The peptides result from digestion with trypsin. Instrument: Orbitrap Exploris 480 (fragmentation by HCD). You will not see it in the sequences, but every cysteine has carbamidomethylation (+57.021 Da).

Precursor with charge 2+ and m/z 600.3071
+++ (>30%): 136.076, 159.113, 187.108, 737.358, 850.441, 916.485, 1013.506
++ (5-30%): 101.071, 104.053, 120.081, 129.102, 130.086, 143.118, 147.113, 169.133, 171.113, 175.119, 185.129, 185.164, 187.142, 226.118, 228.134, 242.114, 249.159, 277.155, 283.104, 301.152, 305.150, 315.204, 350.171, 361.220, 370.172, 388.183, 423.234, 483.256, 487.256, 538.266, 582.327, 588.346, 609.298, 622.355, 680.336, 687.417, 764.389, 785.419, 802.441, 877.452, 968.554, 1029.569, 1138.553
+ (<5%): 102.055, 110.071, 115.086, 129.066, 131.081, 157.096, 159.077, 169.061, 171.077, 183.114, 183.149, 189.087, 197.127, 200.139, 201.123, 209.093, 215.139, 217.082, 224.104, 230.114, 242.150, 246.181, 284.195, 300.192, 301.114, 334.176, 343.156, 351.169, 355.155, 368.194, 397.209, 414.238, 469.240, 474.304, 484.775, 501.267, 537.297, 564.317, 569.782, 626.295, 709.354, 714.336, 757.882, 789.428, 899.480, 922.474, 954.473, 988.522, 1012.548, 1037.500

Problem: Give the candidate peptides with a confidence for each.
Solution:
1) SVYLGAADTFR | 99%

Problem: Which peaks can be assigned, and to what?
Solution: 737.358 y7, 136.076 imm Y, 159.113 a2, 850.441 y8, 187.108 b2, 1013.506 y9, 350.171 b3, 249.159 YL-CO internal, 609.298 y5, 680.336 y6, 175.119 y1, 423.234 y3, 277.155 YL internal, 305.150 y5^2, 101.071 GA-CO internal, 120.081 imm F, 538.266 y4, 242.150 LGA internal, 217.082 DT internal, 334.176 YLG internal, 129.066 GA internal, 189.087 DT-CO internal
Further peaks fit a co-eluting peptide: AVLNDVNLSVR, 2+, precursor 600.34. Ions: 171.113 b2, 284.195 b3, 361.220 y3, 474.304 y4, 588.346 y5, 687.417 y6, 802.441 y7, 916.485 y8, 1029.569 y9